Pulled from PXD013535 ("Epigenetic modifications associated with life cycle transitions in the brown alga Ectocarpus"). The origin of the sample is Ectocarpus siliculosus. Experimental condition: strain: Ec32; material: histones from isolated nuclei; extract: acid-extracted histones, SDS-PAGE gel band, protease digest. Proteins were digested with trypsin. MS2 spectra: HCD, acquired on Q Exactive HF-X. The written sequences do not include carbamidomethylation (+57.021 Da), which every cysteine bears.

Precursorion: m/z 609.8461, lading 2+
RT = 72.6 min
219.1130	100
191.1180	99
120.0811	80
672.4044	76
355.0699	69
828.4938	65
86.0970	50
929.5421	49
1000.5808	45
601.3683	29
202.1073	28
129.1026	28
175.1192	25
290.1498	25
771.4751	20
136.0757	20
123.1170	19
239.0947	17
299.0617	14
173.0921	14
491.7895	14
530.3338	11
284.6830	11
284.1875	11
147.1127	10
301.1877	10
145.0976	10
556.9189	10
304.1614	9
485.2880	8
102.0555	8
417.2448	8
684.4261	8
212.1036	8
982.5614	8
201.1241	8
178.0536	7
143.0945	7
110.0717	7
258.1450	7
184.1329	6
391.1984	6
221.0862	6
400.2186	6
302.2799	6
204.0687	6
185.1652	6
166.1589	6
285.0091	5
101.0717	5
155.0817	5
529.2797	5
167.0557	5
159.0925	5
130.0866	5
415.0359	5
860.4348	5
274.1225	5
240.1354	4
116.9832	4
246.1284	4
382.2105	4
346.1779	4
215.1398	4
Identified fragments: 175.12 is y1; 304.16 is y2; 417.24 is y3; 530.33 is y4; 601.37 is y5; 672.40 is y6; 771.48 is y7; 828.49 is y8; 929.54 is y9; 1000.58 is y10; 219.11 is b2; 290.15 is b3; 391.20 is b4; 400.22 is y3-NH3; 982.56 is y10-H2O; 491.79 is y10-H2O^2+; 529.28 is b6-H2O; 191.12 is a2; 145.10 is internal-AT-CO; 155.08 is internal-AT-H2O; 173.09 is internal-AT; 240.14 is internal-TGV-H2O; 258.15 is internal-TGV; 86.10 is imm L/I; 102.06 is imm E; 120.08 is imm F
First choice: AFATGVAALLER
ID confidence: 99%
Formula: C55H91N15O16; Mass error: +0.7 ppm; Explained intensity: 66%; Observed mass: 1217.678 Da; Residues the ladder does not order: A1-F2